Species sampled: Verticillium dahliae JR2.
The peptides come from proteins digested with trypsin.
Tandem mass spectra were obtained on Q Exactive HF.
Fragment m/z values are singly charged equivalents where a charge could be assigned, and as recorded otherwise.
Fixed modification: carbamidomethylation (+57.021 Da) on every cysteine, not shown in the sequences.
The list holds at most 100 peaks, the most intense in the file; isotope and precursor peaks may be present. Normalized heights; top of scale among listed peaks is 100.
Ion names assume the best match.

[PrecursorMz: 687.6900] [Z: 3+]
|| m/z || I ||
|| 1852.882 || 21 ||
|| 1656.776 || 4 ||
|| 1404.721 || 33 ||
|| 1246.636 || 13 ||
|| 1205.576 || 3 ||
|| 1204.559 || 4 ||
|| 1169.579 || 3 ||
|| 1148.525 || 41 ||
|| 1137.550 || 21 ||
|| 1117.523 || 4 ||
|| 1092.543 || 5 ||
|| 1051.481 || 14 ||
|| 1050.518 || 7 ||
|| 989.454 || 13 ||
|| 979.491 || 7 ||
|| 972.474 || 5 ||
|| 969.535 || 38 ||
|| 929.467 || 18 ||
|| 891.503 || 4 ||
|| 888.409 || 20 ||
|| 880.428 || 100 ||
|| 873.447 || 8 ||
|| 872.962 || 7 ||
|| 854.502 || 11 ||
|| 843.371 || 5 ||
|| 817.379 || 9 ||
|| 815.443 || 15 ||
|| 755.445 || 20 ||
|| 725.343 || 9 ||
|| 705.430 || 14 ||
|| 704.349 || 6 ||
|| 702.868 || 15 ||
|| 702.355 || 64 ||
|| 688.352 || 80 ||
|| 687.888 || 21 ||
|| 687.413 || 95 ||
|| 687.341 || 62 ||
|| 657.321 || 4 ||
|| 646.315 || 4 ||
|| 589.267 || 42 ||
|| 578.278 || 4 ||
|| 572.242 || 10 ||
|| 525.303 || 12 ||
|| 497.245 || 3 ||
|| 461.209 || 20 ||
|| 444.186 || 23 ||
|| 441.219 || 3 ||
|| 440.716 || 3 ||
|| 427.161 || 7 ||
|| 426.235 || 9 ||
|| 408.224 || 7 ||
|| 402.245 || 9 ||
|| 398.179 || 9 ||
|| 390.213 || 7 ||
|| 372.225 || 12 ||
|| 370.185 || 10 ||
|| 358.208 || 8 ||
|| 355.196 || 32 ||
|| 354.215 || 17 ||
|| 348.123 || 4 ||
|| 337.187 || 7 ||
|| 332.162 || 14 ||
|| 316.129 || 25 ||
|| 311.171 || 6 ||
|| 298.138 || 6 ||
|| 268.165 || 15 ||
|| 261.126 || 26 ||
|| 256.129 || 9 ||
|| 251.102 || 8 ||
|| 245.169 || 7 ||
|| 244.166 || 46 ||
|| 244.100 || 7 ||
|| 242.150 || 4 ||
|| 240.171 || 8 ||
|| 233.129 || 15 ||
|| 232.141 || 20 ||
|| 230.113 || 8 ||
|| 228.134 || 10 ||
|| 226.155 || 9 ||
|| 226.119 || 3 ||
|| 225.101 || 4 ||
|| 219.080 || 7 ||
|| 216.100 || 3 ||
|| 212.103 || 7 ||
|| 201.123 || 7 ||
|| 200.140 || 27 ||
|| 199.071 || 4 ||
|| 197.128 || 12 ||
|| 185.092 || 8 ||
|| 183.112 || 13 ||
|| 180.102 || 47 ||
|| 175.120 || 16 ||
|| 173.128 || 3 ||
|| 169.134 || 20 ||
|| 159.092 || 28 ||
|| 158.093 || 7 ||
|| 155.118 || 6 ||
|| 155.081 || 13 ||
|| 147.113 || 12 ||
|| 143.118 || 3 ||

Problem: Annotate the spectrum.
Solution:
y1-NH3	158.093
y1	175.120
b2-CH4SO	197.128
a2	233.129
b2	261.126
b3-CH4SO	268.165
int(AEP)	298.138
b3	332.162
int(M(ox)AE)	348.123
int(PGIS)	355.196
y3	402.245
int(PGISA)	426.235
y7²⁺	440.716
y7²⁺ 13C	441.219
b4	461.209
int(PGISAV)	525.303
y5	646.315
b6	657.321
y13²⁺	702.868
y7	880.428
y8	979.491
y9	1050.518
y10	1137.550
y13	1404.721

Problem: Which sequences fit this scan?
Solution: {"LM(ox)AEPVPGISAVPHEDNLR": "probable"}

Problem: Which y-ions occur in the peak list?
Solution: y1, y3, y5, y7, y8, y9, y10 and y13.